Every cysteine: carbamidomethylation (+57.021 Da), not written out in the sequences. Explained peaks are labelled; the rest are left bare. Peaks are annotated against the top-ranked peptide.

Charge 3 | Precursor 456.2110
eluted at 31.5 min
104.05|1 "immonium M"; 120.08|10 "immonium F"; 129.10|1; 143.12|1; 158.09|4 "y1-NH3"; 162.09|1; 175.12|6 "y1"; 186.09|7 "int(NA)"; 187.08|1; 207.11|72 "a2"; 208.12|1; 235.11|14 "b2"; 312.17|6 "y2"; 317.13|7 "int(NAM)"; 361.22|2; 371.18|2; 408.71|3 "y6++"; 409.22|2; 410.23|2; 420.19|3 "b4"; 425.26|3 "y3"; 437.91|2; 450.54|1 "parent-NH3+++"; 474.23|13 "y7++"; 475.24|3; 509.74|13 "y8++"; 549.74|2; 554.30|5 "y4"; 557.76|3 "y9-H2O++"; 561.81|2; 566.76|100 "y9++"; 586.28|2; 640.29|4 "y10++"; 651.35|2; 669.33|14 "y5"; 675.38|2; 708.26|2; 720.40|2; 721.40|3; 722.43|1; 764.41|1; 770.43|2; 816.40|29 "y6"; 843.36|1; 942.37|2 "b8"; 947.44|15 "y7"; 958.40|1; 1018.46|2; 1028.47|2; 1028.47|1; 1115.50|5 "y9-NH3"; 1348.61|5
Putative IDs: {"SFNAMFDEIHR": 0.99}
Molecular formula: C60H87N17O18S
Calculated monoisotopic mass: 1365.6136 Da
Matched intensity: 86%
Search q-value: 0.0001
Observed mass: 1365.611 Da

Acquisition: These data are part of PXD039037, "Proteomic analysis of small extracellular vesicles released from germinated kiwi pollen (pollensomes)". Species: Actinidia chinensis. The sample: material: extracellular vesicles from pollen; treatment: germinated pollen; medium: germination medium (10% sucrose, boric acid, calcium nitrate). The protease used was trypsin. Source instrument: TripleTOF 6600.